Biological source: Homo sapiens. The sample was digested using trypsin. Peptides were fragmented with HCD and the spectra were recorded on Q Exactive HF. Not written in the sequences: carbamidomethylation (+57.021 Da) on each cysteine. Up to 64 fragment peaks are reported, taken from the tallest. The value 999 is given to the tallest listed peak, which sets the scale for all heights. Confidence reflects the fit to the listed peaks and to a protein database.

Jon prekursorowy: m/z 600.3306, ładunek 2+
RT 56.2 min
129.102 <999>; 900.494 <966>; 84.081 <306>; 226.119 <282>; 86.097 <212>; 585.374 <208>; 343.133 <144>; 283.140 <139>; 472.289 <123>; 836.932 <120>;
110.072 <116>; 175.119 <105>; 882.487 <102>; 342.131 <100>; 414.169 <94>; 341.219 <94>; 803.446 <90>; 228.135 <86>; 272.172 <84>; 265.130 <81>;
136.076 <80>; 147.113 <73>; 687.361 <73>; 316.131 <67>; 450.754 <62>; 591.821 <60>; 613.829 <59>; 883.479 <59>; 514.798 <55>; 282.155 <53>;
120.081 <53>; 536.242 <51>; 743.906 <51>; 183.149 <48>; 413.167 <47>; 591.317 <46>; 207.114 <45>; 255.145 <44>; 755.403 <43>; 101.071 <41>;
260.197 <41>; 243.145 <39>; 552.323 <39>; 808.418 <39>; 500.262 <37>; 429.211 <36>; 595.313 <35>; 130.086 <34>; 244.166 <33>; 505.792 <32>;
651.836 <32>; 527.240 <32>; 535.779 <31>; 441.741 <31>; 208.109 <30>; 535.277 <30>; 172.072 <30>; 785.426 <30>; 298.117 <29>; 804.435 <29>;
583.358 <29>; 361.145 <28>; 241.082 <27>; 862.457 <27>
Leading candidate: GNKPW[Dioxidation]ISLPR - probable, 90%
Modifications: dioxidation on W5 | Elemental formula: C54H86N16O15 | Calculated mass: 1198.6459 Da | Share of listed intensity explained: 44% | Bonds covered: 7 of 9 | Precursor neutral mass: 1198.647 Da | Order taken from the database: G1-N2, S7-L8
Annotation: 84.081 -> imm. K-NH3, 86.097 -> imm. L/I, 172.072 -> b2, 175.119 -> y1, 255.145 -> y2-NH3, 272.172 -> y2, 282.155 -> b3-H2O, 283.140 -> b3-NH3, 429.211 -> int(PW[Dioxidation]I), 441.741 -> y7-H2O(2+), 450.754 -> y7(2+), 472.289 -> y4, 505.792 -> y8-H2O(2+), 514.798 -> y8(2+), 585.374 -> y5, 591.821 -> p-NH3(2+), 785.426 -> y6-H2O, 803.446 -> y6, 882.487 -> y7-H2O, 900.494 -> y7